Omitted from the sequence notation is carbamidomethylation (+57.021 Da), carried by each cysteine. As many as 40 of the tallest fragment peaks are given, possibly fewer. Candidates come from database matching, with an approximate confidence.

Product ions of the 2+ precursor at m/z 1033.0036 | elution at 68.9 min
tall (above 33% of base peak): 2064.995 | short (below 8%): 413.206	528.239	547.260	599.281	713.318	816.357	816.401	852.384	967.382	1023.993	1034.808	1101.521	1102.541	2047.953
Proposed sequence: GTTGTQASFLQLFQGDHEK, 60%; else none of these, 40%
Peak labels: y4 = 528.239; y6 +QG = 713.318; y9 +QLF = 1101.521; b7-H2O = 599.281; precursor-H2O++ = 1023.993; precursor = 2064.995

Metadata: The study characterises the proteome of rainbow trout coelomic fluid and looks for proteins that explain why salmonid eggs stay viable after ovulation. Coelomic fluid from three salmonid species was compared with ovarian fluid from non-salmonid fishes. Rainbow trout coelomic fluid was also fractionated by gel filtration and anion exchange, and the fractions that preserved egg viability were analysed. The protein sample was treated with trypsin for digestion. The spectra were recorded on timsTOF Pro.